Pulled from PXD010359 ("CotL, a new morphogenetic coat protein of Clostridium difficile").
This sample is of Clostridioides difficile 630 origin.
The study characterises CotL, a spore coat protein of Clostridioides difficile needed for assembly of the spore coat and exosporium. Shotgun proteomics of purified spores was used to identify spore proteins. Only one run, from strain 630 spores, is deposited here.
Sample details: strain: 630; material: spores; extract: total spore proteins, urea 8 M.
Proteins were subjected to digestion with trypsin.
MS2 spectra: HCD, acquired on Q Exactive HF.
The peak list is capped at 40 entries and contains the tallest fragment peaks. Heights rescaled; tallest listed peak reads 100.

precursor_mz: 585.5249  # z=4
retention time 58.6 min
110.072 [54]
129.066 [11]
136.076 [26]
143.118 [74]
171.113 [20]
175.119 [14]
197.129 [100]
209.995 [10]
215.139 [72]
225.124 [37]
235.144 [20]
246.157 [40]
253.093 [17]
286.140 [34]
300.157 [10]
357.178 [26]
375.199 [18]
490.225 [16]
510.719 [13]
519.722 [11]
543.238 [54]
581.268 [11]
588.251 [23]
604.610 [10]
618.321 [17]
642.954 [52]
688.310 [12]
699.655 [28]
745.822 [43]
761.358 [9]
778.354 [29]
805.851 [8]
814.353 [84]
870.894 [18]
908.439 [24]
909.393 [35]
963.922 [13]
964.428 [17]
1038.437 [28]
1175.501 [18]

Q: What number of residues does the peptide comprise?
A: It contains 20 residues.

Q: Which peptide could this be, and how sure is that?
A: ELGLDAIHDTVHEMC[+57.0215]KDEAR
Probability correct: 99%
Also possible: nothing close

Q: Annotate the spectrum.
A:
* 110.072 = immonium H
* 143.118 = internal LG-28
* 171.113 = internal LG
* 175.119 = y1
* 215.139 = a2
* 225.124 = b2-18
* 246.157 = y2
* 253.093 = internal HD
* 286.140 = internal GLD
* 300.157 = b3
* 357.178 = internal GLDA
* 375.199 = y3
* 490.225 = y4
* 510.719 = y8-18^2+
* 519.722 = y8^2+
* 543.238 = y13^3+
* 581.268 = parent-17^4+
* 588.251 = y9^2+
* 604.610 = y15^3+
* 618.321 = y5
* 642.954 = y16^3+
* 688.310 = y11^2+
* 699.655 = y18^3+
* 745.822 = y12^2+
* 778.354 = y6
* 814.353 = y13^2+
* 870.894 = y14^2+
* 909.393 = y7
* 963.922 = y16^2+
* 964.428 = y16^2+ 13C
* 1038.437 = y8
* 1175.501 = y9

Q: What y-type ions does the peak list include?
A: y1, y2, y3, y4, y5, y6, y7, y8, y9, y11, y12, y13, y14, y15, y16 and y18.

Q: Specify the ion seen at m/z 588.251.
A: It is y9^2+ at m/z 588.251: the last 9 residues (HEMCKDEAR), charge 2+.

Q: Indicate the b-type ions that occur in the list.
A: b3.

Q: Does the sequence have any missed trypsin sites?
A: The count is 1, after K16.